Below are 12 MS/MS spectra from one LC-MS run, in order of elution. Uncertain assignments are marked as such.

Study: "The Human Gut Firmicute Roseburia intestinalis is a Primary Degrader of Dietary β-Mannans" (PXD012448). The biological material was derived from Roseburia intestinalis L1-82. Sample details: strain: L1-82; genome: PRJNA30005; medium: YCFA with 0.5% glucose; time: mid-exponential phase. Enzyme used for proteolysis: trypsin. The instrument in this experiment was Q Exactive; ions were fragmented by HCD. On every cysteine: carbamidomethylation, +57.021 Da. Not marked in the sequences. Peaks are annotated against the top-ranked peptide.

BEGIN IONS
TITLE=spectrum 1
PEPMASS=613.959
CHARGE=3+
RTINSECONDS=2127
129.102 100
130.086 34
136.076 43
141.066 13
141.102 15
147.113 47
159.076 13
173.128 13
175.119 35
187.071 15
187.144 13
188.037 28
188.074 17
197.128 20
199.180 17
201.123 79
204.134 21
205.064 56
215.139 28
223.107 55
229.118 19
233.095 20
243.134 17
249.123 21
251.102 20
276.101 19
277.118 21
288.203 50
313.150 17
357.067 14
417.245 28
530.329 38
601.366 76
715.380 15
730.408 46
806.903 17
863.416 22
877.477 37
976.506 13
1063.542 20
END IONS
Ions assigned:
- 175.119: y1 +R
- 288.203: y2 +L
- 417.245: y3 +E
- 530.329: y4 +L
- 601.366: y5 +A
- 730.408: y6 +E
- 877.477: y7 +F
- 1063.542: y9 +GE
- 205.064: b2 +GM[Oxidation]
- 276.101: b3 +A
- 141.066: b2-64
- 313.150: int. APSG
Possible sequences:
1. GM[Oxidation]APSGASTGEFEALELR selected as M+1 (very high)
Elemental formula: C77H123N21O29S
Calculated monoisotopic mass: 1837.8516 Da
Bonds covered: 10 of 17

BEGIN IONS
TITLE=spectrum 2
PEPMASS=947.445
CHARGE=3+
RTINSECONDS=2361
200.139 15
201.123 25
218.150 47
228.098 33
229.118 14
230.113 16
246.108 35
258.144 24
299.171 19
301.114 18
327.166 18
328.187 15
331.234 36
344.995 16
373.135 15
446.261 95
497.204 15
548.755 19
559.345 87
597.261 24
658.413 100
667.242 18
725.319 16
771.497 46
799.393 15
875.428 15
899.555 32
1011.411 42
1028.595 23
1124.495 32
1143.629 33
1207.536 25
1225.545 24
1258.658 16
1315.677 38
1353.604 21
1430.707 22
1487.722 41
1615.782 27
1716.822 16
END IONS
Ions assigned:
- 218.150: y2 +AK
- 331.234: y3 +L
- 446.261: y4 +D
- 559.345: y5 +I
- 658.413: y6 +V
- 771.497: y7 +I
- 899.555: y8 +Q
- 1028.595: y9 +E
- 1143.629: y10 +D
- 1258.658: y11 +D
- 1315.677: y12 +G
- 1430.707: y13 +D
- 1487.722: y14 +G
- 1615.782: y16 +GA
- 1716.822: y17 +T
- 246.108: b3 +SGT
- 597.261: b6 +VN[Deamidated]H
- 725.319: b7 +Q
- 1011.411: b10 +GDN
- 1124.495: b11 +L
- 1225.545: b12 +T
- 1353.604: b14 +GA
- 200.139: y2-18
- 201.123: y2-17
- 799.393: y16-18(2+)
- 228.098: b3-18
- 327.166: b4-18
- 497.204: b10-18(2+)
- 1207.536: b12-18
- 229.118: int. ID
- 230.113: int. TGA
- 258.144: int. GTV
- 301.114: int. QGD
- 328.187: int. VID
- 373.135: int. DEQ
Possible sequences:
1. SGTVN[Deamidated]HQGDNLTGAGDGDDEQIVIDLAK (high)
Elemental formula: C116H186N34O49
Calculated monoisotopic mass: 2839.3108 Da
Bonds covered: 19 of 27

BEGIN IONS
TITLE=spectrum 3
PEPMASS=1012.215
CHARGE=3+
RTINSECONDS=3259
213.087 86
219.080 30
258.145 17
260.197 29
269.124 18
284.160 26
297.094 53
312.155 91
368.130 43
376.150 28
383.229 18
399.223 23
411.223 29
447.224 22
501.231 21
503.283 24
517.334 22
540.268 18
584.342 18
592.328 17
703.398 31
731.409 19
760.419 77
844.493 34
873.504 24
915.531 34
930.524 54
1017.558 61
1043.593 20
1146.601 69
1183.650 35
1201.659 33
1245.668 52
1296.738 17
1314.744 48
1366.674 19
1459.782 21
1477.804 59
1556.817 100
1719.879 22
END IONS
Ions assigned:
- 260.197: y2 +IK
- 517.334: y5 +SAV
- 703.398: y7 +GE
- 760.419: y8 +G
- 873.504: y9 +L
- 930.524: y10 +G
- 1017.558: y11 +S
- 1146.601: y12 +E
- 1245.668: y13 +V
- 1556.817: y16 +PDV
- 1719.879: y17 +Y
- 584.342: b6
- 731.409: b7 +F
- 844.493: b8 +L
- 915.531: b9 +A
- 1043.593: b10 +Q
- 1201.659: b12 +GT
- 1314.744: b13 +I
- 1477.804: b14 +Y
- 284.160: b6-17(2+)
- 1183.650: b12-18
- 592.328: b12-18(2+)
- 1296.738: b13-18
- 213.087: int. PD
- 258.145: int. SGL
- 312.155: int. PDV
- 376.150: int. YPD
- 411.223: int. PDVV
- 447.224: int. DFLA
- 540.268: int. PDVVE
Possible sequences:
1. KIGAVDFLAQGTIYPDVVESGLGGESAVIK selected as M+1 (very high)
Elemental formula: C137H221N33O44
Calculated monoisotopic mass: 3032.6070 Da
Bonds covered: 17 of 29

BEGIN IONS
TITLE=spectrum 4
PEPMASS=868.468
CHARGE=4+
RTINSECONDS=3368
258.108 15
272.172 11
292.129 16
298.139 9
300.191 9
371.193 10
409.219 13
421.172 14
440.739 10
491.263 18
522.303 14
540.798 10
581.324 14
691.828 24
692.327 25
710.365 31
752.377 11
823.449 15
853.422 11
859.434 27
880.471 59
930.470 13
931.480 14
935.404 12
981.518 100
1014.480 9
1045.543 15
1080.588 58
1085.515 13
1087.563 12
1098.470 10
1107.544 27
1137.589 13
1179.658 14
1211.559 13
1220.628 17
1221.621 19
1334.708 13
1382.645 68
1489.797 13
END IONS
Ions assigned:
- 581.324: y4
- 710.365: y5 +E
- 823.449: y6 +I
- 880.471: y7 +G
- 440.739: y7(2+)
- 981.518: y8 +T
- 491.263: y8(2+)
- 1080.588: y9 +V
- 540.798: y9(2+)
- 1179.658: y10 +V
- 409.219: b4
- 522.303: b5 +L
- 1107.544: b10
- 1220.628: b11 +I
- 1489.797: b14 +LGV
- 931.480: b17(2+) +KED
- 1137.589: b21-17(2+)
- 300.191: int. TVV
- 1221.621: b11 iso1
Possible sequences:
1. GTLHLNDNLEILGVKEDVQTTVVTGIEMFRK selected as M+1 (moderate)
2. GTLHLNDNLEILGVKEDVQ[Deamidated]TTVVTGIEMFRK (very low)
Either deamidation, or the instrument picked a heavier isotope.

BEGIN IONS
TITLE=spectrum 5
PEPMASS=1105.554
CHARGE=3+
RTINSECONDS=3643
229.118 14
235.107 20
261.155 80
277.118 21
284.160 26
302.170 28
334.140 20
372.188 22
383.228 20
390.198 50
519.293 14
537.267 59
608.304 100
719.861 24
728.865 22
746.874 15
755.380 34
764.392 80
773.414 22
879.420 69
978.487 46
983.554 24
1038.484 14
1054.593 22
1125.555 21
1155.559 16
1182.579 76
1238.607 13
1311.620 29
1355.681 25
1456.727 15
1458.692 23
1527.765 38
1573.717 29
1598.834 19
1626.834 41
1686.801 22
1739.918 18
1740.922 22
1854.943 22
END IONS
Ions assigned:
- 261.155: y3 +GGK
- 390.198: y4 +E
- 537.267: y5 +F
- 608.304: y6 +A
- 764.392: y8 +GV
- 879.420: y9 +D
- 978.487: y10 +V
- 1125.555: y11 +F
- 1182.579: y12 +G
- 1311.620: y13 +E
- 1458.692: y14 +F
- 1573.717: y15 +D
- 1686.801: y16 +I
- 302.170: b3 +TVT
- 773.414: b7
- 983.554: b9 +PI
- 1054.593: b10 +A
- 1355.681: b13 +EGD
- 1456.727: b14 +T
- 728.865: b14(2+)
- 1527.765: b15 +A
- 1626.834: b16 +V
- 1739.918: b17 +I
- 1854.943: b18 +D
- 372.188: y4-18
- 284.160: b3-18
- 383.228: b4-18
- 719.861: b14-18(2+)
- 755.380: b15-18(2+)
- 1598.834: a16
- 229.118: int. ID
- 277.118: int. FE
- 334.140: int. FEG
- 1740.922: b17 iso1
Possible sequences:
1. TVTVTDRPIAEGDTAVIDFEGFVDGVAFEGGK selected as M+2 (very high)
Elemental formula: C147H226N36O51
Calculated monoisotopic mass: 3311.6198 Da
Bonds covered: 20 of 31

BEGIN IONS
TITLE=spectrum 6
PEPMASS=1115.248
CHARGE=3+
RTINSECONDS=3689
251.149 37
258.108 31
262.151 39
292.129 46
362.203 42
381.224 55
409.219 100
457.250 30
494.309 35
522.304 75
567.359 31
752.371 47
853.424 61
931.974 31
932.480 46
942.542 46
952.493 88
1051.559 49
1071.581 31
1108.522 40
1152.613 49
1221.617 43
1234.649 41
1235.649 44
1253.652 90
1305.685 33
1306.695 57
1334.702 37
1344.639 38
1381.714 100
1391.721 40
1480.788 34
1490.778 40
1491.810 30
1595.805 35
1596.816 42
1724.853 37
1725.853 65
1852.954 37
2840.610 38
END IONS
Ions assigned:
- 752.371: y6
- 853.424: y7 +T
- 952.493: y8 +V
- 1051.559: y9 +V
- 1152.613: y10 +T
- 1253.652: y11 +T
- 1381.714: y12 +Q
- 1480.788: y13 +V
- 1595.805: y14 +D
- 1724.853: y15 +E
- 1852.954: y16 +K
- 409.219: b4
- 522.304: b5 +L
- 1108.522: b10
- 1221.617: b11 +I
- 1334.702: b12 +L
- 1391.721: b13 +G
- 1490.778: b14 +V
- 931.974: b17(2+) +KED
- 1235.649: y11-18
- 381.224: a4
- 494.309: a5
- 1306.695: a12
- 251.149: int. LH
- 932.480: b17(2+) iso1
- 1596.816: y14 iso1
- 1725.853: y15 iso1
Possible sequences:
1. GTLHLNDN[Deamidated]LEILGVKEDVQTTVVTGIEMFR selected as M+1 (low)
2. GTLHLN[Deamidated]DNLEILGVKEDVQTTVVTGIEMFR selected as M+1 (low)

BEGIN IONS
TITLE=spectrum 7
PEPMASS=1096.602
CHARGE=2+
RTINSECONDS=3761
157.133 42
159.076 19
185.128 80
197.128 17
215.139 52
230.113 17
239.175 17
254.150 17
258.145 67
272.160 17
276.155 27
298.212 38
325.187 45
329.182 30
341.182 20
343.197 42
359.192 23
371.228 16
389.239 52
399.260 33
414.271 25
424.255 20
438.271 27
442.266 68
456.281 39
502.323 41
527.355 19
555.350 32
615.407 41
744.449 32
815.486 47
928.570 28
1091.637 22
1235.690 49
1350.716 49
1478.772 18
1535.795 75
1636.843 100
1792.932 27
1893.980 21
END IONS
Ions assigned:
- 276.155: y2 +EK
- 389.239: y3 +L
- 502.323: y4 +L
- 615.407: y5 +L
- 744.449: y6 +E
- 815.486: y7 +A
- 928.570: y8 +L
- 1091.637: y9 +Y
- 1235.690: y11 +GS
- 1350.716: y12 +D
- 1478.772: y13 +Q
- 1535.795: y14 +G
- 1636.843: y15 +T
- 1792.932: y17 +GV
- 1893.980: y18 +T
- 185.128: b2 +AL
- 298.212: b3 +I
- 399.260: b4 +T
- 456.281: b5 +G
- 555.350: b6 +V
- 258.145: y2-18
- 371.228: y3-18
- 438.271: b5-18
- 157.133: a2
- 527.355: a6
- 159.076: int. TG
- 197.128: int. IT-18
- 215.139: int. IT
- 254.150: int. ITG-18
- 272.160: int. ITG
- 359.192: int. TGVT
Possible sequences:
1. ALITGVTGQDGSYLAELLLEK selected as M+1 (very high)
Elemental formula: C98H163N23O33
Calculated monoisotopic mass: 2190.1784 Da
Bonds covered: 17 of 20

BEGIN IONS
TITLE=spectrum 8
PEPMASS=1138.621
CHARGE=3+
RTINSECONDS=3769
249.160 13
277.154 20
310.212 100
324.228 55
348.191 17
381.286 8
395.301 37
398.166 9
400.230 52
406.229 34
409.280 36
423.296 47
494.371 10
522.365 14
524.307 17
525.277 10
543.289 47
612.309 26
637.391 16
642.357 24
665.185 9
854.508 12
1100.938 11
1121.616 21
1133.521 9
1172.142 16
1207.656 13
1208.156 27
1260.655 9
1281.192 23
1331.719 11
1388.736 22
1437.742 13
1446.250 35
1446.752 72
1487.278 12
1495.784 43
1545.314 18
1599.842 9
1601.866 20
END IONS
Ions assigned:
- 406.229: y4
- 543.289: y5 +H
- 642.357: y6 +V
- 854.508: y8 +IV
- 1260.655: y12
- 1599.842: y15 +PIE
- 1121.616: y20(2+)
- 1172.142: y21(2+) +T
- 1207.656: y22(2+) +A
- 1281.192: y23(2+) +F
- 1331.719: y24(2+) +T
- 1388.736: y25(2+) +N
- 1446.250: y26(2+) +D
- 1495.784: y27(2+) +V
- 1545.314: y28(2+) +V
- 1601.866: y29(2+) +L
- 324.228: b3 +IPL
- 423.296: b4 +V
- 522.365: b5 +V
- 637.391: b6 +D
- 525.277: y5-18
- 1437.742: y26-17(2+)
- 1487.278: y27-17(2+)
- 395.301: a4
- 494.371: a5
- 249.160: int. YL-28
- 277.154: int. YL
- 310.212: int. PLV
- 409.280: int. PLVV
- 524.307: int. PLVVD
- 1208.156: y22(2+) iso1
- 1446.752: y26(2+) iso1
Possible sequences:
1. IPLVVDNTFATPYLLRPIEYGADIVVHSATK selected as M+1 (very high)
Elemental formula: C159H250N38O45
Calculated monoisotopic mass: 3411.8442 Da
Bonds covered: 16 of 30

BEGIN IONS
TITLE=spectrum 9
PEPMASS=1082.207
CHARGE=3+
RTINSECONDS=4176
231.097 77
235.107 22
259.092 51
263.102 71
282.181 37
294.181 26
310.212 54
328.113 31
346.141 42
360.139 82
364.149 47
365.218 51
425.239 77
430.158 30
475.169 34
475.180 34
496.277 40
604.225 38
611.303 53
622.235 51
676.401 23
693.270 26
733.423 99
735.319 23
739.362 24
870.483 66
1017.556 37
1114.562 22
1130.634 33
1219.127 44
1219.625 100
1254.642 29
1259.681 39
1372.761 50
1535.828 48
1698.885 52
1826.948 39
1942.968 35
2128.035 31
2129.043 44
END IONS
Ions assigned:
- 294.181: y2 +FK
- 365.218: y3 +A
- 676.401: y6 +PTI
- 733.423: y7 +G
- 870.483: y8 +H
- 1017.556: y9 +F
- 1130.634: y10 +L
- 1259.681: y11 +E
- 1372.761: y12 +L
- 1535.828: y13 +Y
- 1698.885: y14 +Y
- 1826.948: y16 +GA
- 2128.035: y19 +DAD
- 1219.127: y22(2+) +PLV
- 1254.642: y23(2+) +A
- 263.102: b2 +FD
- 364.149: b3 +T
- 622.235: b5 +EE
- 735.319: b6 +I
- 346.141: b3-18
- 475.180: b4-18
- 604.225: b5-18
- 235.107: a2
- 231.097: int. TE
- 259.092: int. EE
- 282.181: int. IAP
- 310.212: int. PLV
- 360.139: int. TEE
- 425.239: int. PLVD
- 475.169: int. DTEE
- 496.277: int. PLVDA
- 611.303: int. PLVDAD
- 1219.625: y22(2+) iso1
- 2129.043: y19 iso1
Possible sequences:
1. FDTEEIAPLVDADGAYYLELFHGPTIAFK selected as M+2 (very high)
Elemental formula: C153H220N32O46
Calculated monoisotopic mass: 3241.5859 Da
Bonds covered: 18 of 28

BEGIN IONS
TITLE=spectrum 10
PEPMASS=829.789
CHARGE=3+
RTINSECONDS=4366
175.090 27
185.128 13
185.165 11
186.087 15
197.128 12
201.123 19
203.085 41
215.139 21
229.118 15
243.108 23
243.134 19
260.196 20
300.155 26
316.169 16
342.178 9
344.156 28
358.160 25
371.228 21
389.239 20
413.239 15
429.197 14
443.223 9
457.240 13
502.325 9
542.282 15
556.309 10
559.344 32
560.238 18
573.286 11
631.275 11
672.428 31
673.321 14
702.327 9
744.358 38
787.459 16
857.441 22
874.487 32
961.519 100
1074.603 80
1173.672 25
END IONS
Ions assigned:
- 260.196: y2 +LK
- 389.239: y3 +E
- 502.325: y4 +L
- 559.344: y5 +G
- 672.428: y6 +L
- 787.459: y7 +D
- 874.487: y8 +S
- 961.519: y9 +S
- 1074.603: y10 +I
- 1173.672: y11 +V
- 203.085: b2 +AM
- 316.169: b3 +L
- 560.238: b5 +ED
- 673.321: b6 +I
- 744.358: b7 +A
- 857.441: b8 +I
- 371.228: y3-18
- 175.090: a2
- 185.128: int. IA
- 186.087: int. GQ
- 197.128: int. LT-18
- 201.123: int. IS
- 215.139: int. LT
- 229.118: int. DI
- 243.108: int. GGQ
- 243.134: int. LE
- 300.155: int. DIA
- 342.178: int. GGQV
- 344.156: int. TGGQ
- 358.160: int. LED
- 413.239: int. DIAI
- 429.197: int. EDIA
Possible sequences:
1. AMLEDIAILTGGQVISSDLGLELK selected as M+1 (very high)
Elemental formula: C109H188N26O37S
Calculated monoisotopic mass: 2485.3349 Da
Bonds covered: 16 of 23

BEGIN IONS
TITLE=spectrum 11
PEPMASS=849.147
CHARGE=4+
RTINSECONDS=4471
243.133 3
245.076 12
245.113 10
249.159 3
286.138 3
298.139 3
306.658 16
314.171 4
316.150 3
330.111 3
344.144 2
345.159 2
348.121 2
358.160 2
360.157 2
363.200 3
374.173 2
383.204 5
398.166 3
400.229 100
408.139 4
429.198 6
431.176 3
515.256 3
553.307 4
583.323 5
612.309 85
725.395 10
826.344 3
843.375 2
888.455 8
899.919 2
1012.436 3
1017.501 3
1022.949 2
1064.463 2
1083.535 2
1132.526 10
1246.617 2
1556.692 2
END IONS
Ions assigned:
- 400.229: y3 +PQR
- 515.256: y4 +D
- 612.309: y5 +P
- 306.658: y5(2+)
- 725.395: y6 +I
- 363.200: y6(2+)
- 888.455: y7 +Y
- 1017.501: y8 +E
- 1132.526: y9 +D
- 314.171: b3 +ALE
- 429.198: b4 +D
- 1012.436: b9
- 1556.692: b14
- 843.375: b15(2+) +E
- 899.919: b16(2+) +L
- 383.204: y3-17
- 243.133: int. LE
- 245.076: int. ED
- 298.139: int. DTV-18
- 316.150: int. DTV
- 344.144: int. VDE
- 358.160: int. LED
- 374.173: int. IME
- 398.166: int. PNGE
- 408.139: int. DEY
- 431.176: int. DTVD
Possible sequences:
1. ALEDPNGEWGDKIMELM[Oxidation]DTVDEYIPDPQR selected as M+1 (very high)
Elemental formula: C146H222N36O53S2
Calculated monoisotopic mass: 3391.5224 Da
Bonds covered: 13 of 28

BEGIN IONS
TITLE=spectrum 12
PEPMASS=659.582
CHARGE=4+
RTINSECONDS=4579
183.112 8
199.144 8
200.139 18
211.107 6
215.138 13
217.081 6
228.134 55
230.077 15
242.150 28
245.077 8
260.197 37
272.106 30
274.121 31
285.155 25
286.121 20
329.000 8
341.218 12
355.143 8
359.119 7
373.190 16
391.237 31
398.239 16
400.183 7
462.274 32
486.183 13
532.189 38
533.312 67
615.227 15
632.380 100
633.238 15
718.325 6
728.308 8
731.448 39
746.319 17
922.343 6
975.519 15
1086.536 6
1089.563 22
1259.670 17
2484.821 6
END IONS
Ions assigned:
- 260.197: y2 +IK
- 391.237: y3 +M
- 462.274: y4 +A
- 533.312: y5 +A
- 632.380: y6 +V
- 731.448: y7 +V
- 975.519: y9 +DE
- 1089.563: y10 +N
- 1259.670: y12 +GL
- 922.343: b9
- 272.106: b3-18
- 199.144: int. VV
- 200.139: int. LN-28
- 215.138: int. TI
- 217.081: int. DT
- 228.134: int. LN
- 230.077: int. ND
- 242.150: int. VAA
- 245.077: int. DE
- 274.121: int. AAM
- 285.155: int. NLG
- 286.121: int. MPG
- 341.218: int. ILN
- 359.119: int. NDE
- 373.190: int. VAAM
- 398.239: int. LNLG
- 400.183: int. GLND
- 532.189: int. PGMMD
- 633.238: int. PGMMDT
Possible sequences:
1. ASMPGMMDTILNLGLNDEVVAAMIK selected as M+1 (high)
2. ASMPGMMDTILN[Deamidated]LGLNDEVVAAMIK (very low)
Either deamidation, or the instrument picked a heavier isotope.
Elemental formula: C112H192N28O36S4
Calculated monoisotopic mass: 2633.2937 Da
Bonds covered: 10 of 24